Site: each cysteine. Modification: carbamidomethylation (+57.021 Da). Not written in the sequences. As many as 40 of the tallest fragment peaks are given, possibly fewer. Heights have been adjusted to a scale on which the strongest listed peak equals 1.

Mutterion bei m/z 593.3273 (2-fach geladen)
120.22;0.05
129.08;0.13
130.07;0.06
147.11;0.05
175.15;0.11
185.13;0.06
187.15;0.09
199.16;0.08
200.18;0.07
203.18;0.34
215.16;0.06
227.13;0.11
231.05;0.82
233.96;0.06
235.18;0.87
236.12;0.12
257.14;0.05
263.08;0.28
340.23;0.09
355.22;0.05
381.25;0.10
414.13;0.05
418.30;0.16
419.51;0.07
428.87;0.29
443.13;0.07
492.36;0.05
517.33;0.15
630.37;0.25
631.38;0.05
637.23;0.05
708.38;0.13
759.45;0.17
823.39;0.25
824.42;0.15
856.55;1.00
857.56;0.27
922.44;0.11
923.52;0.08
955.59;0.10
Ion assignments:
175.15  y1
418.30  y4
517.33  y5
630.37  y6
759.45  y7
856.55  y8
428.87  y8²⁺
955.59  y9
231.05  b2
203.18  a2
631.38  y6 isotope
857.56  y8 isotope
Suggested sequence: TEVPELVGVSR (prob. 99%)
Mods: none; Elemental formula: C51H88N14O18; Monoisotopic mass: 1184.6401 Da; Backbone bonds with an ion: 7 of 10; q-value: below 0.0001; Taxon: Mycolicibacterium smegmatis; Neutral mass: 1184.640 Da

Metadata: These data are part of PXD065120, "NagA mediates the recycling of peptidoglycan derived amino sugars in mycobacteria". Sample species: Mycolicibacterium smegmatis. Sample conditions: material: whole cells; medium: Middlebrook 7H9; time: mid-exponential phase (OD600 0.8); genotype: wild type. Proteins were cut into peptides with trypsin. Data were collected on Orbitrap Fusion. Fragment masses are of low resolution, good to about 0.5 m/z.